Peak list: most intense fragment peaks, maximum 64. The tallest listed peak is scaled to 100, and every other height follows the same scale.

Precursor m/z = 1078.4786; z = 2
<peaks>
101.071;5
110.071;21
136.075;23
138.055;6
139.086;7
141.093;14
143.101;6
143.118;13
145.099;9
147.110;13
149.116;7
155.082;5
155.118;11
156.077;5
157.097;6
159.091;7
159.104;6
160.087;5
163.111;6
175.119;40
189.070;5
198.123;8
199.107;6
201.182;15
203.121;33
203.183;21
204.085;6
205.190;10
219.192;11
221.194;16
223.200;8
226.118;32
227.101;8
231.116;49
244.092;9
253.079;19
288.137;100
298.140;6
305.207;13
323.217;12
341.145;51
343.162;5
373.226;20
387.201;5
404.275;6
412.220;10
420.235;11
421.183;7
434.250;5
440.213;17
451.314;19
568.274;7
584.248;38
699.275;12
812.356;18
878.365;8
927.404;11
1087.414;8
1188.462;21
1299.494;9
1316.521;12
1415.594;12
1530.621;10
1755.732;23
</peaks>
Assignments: 175.119 = y1 +R; 421.183 = y3 +MD; 584.248 = y4 +Y; 699.275 = y5 +D; 812.356 = y6 +I; 1087.414 = y8 +C(cam)D; 1188.462 = y9 +T; 1316.521 = y10 +Q; 1415.594 = y11 +V; 1530.621 = y12 +D; 1755.732 = y14 +PQ; 878.365 = y14^2+; 231.116 = b2 +VM; 288.137 = b3 +G; 1299.494 = y10-NH3; 203.121 = a2; 189.070 = internal-MG; 198.123 = internal-PQ-CO; 226.118 = internal-PQ; 244.092 = internal-QD; 341.145 = internal-PQD; 343.162 = internal-QDV; 440.213 = internal-PQDV; 568.274 = internal-PQDVQ; 101.071 = imm. Q; 136.075 = imm. Y
Rank 1: VMGIPQDVQTC(cam)DIDYMDR, probability 0.99
Intensity explained: 59%
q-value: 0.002
Precursor neutral mass: 2154.943 Da
Order not shown by the fragments: V1-M2, P5-Q6, C11-D12, M16-D17

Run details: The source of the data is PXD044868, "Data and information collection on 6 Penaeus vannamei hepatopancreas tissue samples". This sample is of Penaeus vannamei origin. Conditions of this sample: material: hepatopancreas; treatment: white spot syndrome virus infection; time: 12 h post infection. The protease used was trypsin. Data were collected on Q Exactive HF.